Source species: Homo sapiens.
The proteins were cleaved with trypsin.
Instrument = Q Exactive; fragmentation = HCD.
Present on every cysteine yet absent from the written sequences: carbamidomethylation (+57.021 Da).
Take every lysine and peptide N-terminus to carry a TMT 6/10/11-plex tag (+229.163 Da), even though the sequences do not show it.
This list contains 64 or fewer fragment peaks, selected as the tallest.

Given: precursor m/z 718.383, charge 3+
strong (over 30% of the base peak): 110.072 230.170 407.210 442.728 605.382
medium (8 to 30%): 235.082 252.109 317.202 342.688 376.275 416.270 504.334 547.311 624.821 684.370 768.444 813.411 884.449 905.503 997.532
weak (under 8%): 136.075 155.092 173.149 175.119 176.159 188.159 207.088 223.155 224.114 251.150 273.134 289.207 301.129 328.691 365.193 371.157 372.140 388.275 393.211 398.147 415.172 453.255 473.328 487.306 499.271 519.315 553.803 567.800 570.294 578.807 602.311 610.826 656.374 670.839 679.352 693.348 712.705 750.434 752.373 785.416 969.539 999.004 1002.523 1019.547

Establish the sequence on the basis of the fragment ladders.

Precursor at m/z 718.383 and 3+, hence neutral mass 2152.127 Da.

The y ions, taken from the C-terminus, build up from water plus a proton (19.018):
y1 376.275: +357.257 = K(+229.16)
y2 504.334: +128.059 = Q
y3 605.382: +101.048 = T
y4 768.444: +163.062 = Y
y5 905.503: +137.059 = H
y6 1019.547: +114.044 = N
Last y -> MH+ (whole peptide): 1133.59 = a gap that this step does not resolve

With a proton (1.007) as the starting point, the b ladder from the N-terminus reads:
b1 317.202: +316.195 = S with the terminal +229.16
b2 416.270: +99.068 = V
b3 547.311: +131.041 = M
b4 684.370: +137.059 = H
b5 813.411: +129.041 = E
b6 884.449: +71.038 = A
b7 997.532: +113.083 = L/I

Given the precursor mass, the b ion at 997.532 and the y ion at 1019.547 break bonds that are 137.06 apart: H

The matched sequence, SVMHEALHNHYTQK, has a theoretical mass of 2152.125 Da. The ladders do not distinguish L from I.

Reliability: 0.99
Interpreted peaks:
- 110.072: immonium H
- 136.075: immonium Y
- 223.155: LH-CO internal
- 224.114: HN-CO internal
- 230.170: whole tag
- 251.150: LH internal
- 252.109: HN internal
- 273.134: HY-CO internal
- 289.207: a1+
- 301.129: HY internal
- 317.202: b1+
- 342.688: b4++
- 365.193: LHN internal
- 376.275: y1+
- 388.275: a2+
- 398.147: MHE internal
- 407.210: b5++
- 415.172: NHY internal
- 416.270: b2+
- 442.728: b6++
- 453.255: y5++
- 487.306: y2-NH3+
- 499.271: b7++
- 504.334: y2+
- 519.315: a3+
- 547.311: b3+
- 567.800: b8++
- 570.294: y7-NH3++
- 578.807: y7++
- 605.382: y3+
- 624.821: b9++
- 656.374: a4+
- 684.370: b4+
- 693.348: b10++
- 712.705: p-NH3+++
- 750.434: y4-H2O+
- 768.444: y4+
- 785.416: a5+
- 813.411: b5+
- 884.449: b6+
- 905.503: y5+
- 969.539: a7+
- 997.532: b7+
- 1002.523: y6-NH3+
- 1019.547: y6+